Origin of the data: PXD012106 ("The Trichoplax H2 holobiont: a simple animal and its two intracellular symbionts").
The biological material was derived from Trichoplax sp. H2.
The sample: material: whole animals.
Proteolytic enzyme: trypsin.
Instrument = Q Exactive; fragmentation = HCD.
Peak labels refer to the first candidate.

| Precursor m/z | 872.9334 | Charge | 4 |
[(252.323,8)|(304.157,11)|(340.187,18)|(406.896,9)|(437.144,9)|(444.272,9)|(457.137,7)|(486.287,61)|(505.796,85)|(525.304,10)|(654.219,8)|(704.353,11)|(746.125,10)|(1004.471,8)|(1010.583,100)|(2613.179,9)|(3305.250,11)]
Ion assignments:
y4	486.287
y9	1010.583
y9²⁺	505.796
b6	704.353
b9	1004.471
internal-PEL	340.187
internal-C[Carbamidomethyl]EF	437.144
internal-PQSVL	525.304
Likeliest peptide: TMLMNIATQEWDPELC[Carbamidomethyl]EFLGVPQSVLPEIK (0.60)
Neutral mass: 3487.704 Da